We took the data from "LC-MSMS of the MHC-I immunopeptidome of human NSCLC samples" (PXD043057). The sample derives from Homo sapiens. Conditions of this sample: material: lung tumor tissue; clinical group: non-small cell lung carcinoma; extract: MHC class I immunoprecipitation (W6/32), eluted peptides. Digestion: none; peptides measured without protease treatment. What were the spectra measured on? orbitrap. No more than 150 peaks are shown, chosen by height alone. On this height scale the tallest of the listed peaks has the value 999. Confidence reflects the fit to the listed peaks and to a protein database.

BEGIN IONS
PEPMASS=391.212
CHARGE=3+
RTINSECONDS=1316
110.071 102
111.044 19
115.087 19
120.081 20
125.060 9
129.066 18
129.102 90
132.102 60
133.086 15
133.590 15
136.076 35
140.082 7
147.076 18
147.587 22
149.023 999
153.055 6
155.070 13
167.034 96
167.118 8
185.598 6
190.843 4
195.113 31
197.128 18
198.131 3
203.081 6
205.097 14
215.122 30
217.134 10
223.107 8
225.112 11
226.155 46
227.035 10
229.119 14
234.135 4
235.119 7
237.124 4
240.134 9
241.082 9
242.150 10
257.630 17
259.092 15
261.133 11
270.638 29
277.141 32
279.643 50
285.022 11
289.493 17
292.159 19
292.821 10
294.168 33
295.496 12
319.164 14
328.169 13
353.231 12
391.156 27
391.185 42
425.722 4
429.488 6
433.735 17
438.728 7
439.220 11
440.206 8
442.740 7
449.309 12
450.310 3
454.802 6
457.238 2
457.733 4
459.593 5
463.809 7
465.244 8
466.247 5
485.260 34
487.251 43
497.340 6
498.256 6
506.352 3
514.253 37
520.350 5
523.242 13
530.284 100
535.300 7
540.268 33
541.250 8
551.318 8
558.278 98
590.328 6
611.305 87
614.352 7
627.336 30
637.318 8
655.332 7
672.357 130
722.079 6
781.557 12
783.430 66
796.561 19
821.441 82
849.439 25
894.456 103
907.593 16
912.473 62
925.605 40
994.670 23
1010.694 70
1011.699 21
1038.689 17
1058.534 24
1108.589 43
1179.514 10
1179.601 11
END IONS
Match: HRYTPKEQL
Certainty: 99%
Monoisotopic mass: 1170.6146 Da | Intensity explained: 26%
Explained peaks: 132.102 -> y1 +L, 614.352 -> y5, 294.168 -> b2 +HR, 147.587 -> b2^2, 229.119 -> b3^2 +Y, 558.278 -> b4 +T, 279.643 -> b4^2, 655.332 -> b5 +P, 328.169 -> b5^2, 783.430 -> b6 +K, 912.473 -> b7 +E, 242.150 -> y2-H2O, 277.141 -> b2-NH3, 439.220 -> b3-H2O, 440.206 -> b3-NH3, 540.268 -> b4-H2O, 541.250 -> b4-NH3, 270.638 -> b4-H2O^2, 637.318 -> b5-H2O, 319.164 -> b5-H2O^2, 894.456 -> b7-H2O, 530.284 -> a4, 627.336 -> a5, 110.071 -> immonium H, 136.076 -> immonium Y